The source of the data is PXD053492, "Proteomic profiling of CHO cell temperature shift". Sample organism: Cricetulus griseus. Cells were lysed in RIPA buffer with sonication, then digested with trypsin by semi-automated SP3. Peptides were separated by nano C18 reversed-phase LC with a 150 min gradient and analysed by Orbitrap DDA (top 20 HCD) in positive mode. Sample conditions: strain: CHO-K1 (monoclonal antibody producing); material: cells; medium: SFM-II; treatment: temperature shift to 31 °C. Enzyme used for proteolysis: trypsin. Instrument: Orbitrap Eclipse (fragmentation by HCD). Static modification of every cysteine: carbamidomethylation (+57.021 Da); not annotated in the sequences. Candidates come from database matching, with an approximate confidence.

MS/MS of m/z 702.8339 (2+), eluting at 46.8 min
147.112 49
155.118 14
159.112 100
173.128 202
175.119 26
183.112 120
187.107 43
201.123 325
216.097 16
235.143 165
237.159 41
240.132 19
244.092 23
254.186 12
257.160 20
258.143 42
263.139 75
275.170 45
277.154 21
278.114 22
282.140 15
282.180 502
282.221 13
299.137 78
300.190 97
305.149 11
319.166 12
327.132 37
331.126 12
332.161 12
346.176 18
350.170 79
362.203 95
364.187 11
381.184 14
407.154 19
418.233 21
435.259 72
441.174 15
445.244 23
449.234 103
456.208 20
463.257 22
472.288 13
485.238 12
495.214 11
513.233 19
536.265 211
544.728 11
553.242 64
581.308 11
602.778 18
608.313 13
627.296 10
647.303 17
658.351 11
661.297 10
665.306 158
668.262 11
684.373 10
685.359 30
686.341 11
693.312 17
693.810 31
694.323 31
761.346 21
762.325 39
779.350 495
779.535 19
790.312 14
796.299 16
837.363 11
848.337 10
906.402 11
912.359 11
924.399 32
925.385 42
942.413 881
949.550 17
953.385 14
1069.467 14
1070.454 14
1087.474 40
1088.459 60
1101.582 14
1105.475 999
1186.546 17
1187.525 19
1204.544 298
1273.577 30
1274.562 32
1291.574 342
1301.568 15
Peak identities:
147.112 → y1
275.170 → y2
362.203 → y3
449.234 → y4
536.265 → y5
665.306 → y6
779.350 → y7
942.413 → y8
1105.475 → y9
553.242 → y9^2
1204.544 → y10
602.778 → y10^2
1291.574 → y11
201.123 → b2
300.190 → b3
463.257 → b4
257.160 → y2-H2O
258.143 → y2-NH3
647.303 → y6-H2O
761.346 → y7-H2O
762.325 → y7-NH3
924.399 → y8-H2O
925.385 → y8-NH3
1087.474 → y9-H2O
1088.459 → y9-NH3
544.728 → y9-NH3^2
1187.525 → y10-NH3
183.112 → b2-H2O
282.180 → b3-H2O
445.244 → b4-H2O
173.128 → a2
435.259 → a4
694.323 → precursor-NH3^2
159.112 → internal-SV-CO
187.107 → internal-SV
216.097 → internal-SQ
235.143 → internal-VY-CO
244.092 → internal-NE
263.139 → internal-VY
278.114 → internal-YN
299.137 → internal-YY-CO
327.132 → internal-YY
331.126 → internal-NES
332.161 → internal-SVY-H2O
350.170 → internal-SVY
407.154 → internal-YNE
441.174 → internal-YYN
513.233 → internal-SVYY
Putative IDs:
* ISVYYNESSSQK (confidence 99%)
Formula: C61H93N15O23
Monoisotopic mass: 1403.6569 Da
Cleavages seen: 11 of 11
Order not fixed by the main ion series: none